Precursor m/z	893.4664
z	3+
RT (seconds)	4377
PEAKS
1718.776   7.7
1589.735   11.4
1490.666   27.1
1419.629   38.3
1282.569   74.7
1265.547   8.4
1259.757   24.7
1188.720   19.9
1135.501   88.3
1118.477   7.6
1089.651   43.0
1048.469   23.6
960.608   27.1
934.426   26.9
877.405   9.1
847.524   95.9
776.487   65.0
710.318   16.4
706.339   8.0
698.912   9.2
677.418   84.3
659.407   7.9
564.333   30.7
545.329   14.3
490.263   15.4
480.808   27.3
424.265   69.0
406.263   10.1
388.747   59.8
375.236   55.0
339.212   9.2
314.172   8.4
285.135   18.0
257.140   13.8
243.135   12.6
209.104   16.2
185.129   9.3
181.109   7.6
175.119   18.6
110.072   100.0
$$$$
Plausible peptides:
#1 [+304.2071]-TGTIVALEVAHFSNGGNSEDLSR (confidence 99%)
Modified residues: a TMTpro tag on the N-terminus | Calculated monoisotopic mass: 2677.3632 Da | Error: +5.3 ppm | Intensity explained: 85% | Bonds covered: 18 of 22
What each peak is: 110.072 [immonium H], 175.119 [y1], 181.109 [int(AH-CO)], 185.129 [int(AL)], 209.104 [int(AH)], 243.135 [int(LE)], 257.140 [int(HF-CO)], 285.135 [int(HF)], 314.172 [int(ALE)], 375.236 [y3], 406.263 [b1], 490.263 [y4], 564.333 [b3], 659.407 [b4-H2O], 677.418 [b4], 698.912 [b11^2], 706.339 [y6], 710.318 [y13^2], 776.487 [b5], 847.524 [b6], 877.405 [y8], 934.426 [y9], 960.608 [b7], 1048.469 [y10], 1089.651 [b8], 1118.477 [y11-NH3], 1135.501 [y11], 1188.720 [b9], 1259.757 [b10], 1265.547 [y12-NH3], 1282.569 [y12], 1419.629 [y13], 1490.666 [y14], 1589.735 [y15], 1718.776 [y16]

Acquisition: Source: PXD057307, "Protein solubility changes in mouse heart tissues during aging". The sample was taken from Mus musculus. Protease for the digest: trypsin. The measurements used Q Exactive HF as the mass spectrometer and HCD for fragmentation.